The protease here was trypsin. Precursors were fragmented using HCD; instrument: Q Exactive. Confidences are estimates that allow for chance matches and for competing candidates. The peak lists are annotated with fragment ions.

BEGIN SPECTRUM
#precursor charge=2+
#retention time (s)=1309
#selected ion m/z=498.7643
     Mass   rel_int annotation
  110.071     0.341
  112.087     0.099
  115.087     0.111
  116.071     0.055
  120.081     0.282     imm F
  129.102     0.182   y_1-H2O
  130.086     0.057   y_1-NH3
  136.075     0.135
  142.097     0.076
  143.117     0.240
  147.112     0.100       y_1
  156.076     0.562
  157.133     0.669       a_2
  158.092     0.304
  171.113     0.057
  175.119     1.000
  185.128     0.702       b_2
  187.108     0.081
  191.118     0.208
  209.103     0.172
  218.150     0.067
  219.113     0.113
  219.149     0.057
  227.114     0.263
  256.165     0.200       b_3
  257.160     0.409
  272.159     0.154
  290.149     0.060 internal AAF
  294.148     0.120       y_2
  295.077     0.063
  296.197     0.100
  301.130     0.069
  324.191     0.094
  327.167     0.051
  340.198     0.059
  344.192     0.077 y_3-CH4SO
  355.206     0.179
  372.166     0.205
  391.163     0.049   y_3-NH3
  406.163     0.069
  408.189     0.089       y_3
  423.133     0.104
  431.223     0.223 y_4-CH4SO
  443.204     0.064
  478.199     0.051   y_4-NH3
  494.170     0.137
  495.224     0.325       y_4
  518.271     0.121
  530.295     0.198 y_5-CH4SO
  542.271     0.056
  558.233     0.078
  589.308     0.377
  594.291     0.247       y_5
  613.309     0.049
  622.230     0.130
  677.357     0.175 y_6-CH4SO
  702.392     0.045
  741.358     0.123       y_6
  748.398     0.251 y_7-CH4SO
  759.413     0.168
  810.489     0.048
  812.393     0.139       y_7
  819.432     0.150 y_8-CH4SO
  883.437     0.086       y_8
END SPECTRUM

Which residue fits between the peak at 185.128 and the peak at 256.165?
Gap 71.037: alanine (A), residue mass 71.037.

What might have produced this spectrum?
{"LAAFVSNM[Oxidation]K": 0.99}

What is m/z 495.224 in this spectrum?
The m/z 495.224 peak is y_4, meaning the last 4 residues (SNMK), charge 1+.

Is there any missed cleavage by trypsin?
Count: 0.